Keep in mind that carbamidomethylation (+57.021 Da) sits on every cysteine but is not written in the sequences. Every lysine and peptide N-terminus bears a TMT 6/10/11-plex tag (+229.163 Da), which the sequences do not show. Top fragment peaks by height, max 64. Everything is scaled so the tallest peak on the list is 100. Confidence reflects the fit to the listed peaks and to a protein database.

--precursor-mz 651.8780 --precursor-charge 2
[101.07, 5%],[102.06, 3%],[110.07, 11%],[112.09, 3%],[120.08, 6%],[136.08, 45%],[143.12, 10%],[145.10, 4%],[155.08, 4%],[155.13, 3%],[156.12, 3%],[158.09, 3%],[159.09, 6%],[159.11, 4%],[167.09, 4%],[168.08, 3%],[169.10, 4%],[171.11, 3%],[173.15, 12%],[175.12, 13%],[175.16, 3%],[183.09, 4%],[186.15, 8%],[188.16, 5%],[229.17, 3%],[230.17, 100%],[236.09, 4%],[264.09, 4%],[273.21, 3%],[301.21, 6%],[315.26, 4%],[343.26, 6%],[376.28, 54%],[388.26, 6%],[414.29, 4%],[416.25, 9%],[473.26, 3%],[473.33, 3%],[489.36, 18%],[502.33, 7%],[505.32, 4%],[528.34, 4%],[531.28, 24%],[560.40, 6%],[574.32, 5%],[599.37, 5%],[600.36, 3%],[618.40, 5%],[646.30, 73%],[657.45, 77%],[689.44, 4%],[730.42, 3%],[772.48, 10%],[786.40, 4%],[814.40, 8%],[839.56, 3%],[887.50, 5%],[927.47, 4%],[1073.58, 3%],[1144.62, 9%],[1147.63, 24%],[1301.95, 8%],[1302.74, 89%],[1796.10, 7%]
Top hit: WDDPAIK
Probability correct: 99%
Runners-up: nothing close
Formula: C55[13C]8H97N11[15N]2O16 | Calculated monoisotopic mass: 1301.7385 Da | Backbone bonds with an ion: 6 of 6 | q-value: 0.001 | Protein's organism: Cupriavidus necator | Precursor neutral mass: 1301.741 Da
Ions assigned: imm(W) 159.09; tag ion 230.17; y1 376.28; a1 388.26; b1 416.25; y2 489.36; b2 531.28; y3 560.40; b3 646.30; y4 657.45; y5 772.48; a5 786.40; b5 814.40; y6 887.50; p 1302.74

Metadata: The biological material was derived from Cupriavidus necator H16. The sample: strain: H16; material: cells. Proteins were subjected to digestion with trypsin. The data come from Q Exactive. These are deconvoluted peaks, so an ion of higher charge, the precursor included, can appear at its 1+ m/z.